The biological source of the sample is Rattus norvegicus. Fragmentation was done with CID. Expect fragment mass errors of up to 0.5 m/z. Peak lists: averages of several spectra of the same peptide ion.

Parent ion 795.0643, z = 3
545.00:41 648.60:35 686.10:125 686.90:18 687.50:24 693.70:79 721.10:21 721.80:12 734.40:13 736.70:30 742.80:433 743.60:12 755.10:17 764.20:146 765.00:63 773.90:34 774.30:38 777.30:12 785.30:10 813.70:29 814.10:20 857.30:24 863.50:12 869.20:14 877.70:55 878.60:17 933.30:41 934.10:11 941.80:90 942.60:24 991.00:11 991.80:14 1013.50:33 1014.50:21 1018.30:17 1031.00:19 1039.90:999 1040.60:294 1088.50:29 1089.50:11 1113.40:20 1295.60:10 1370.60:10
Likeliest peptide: SAM(+15.99)PVQQVRPGQPQEQSAVSSR
Confidence in the match: very high, 99%
Modifications: oxidation on M3
Monoisotopic mass: 2382.1710 Da
Intensity explained: 71%
Bonds covered: 8 of 21
Annotated peaks: 1039.90: y19(2+); 742.80: y20(3+); 764.20: y14(2+); 686.10: y13(2+); 941.80: y17(2+); 877.70: y16(2+); 545.00: y10(2+); 648.60: b12(2+); 1013.50: b9; 1088.50: y10; 813.70: y15(2+); 857.30: b8; 1014.50: b9 M+1; 1113.40: y20(2+); 1089.50: y10 M+1; 1295.60: b12; 1370.60: y13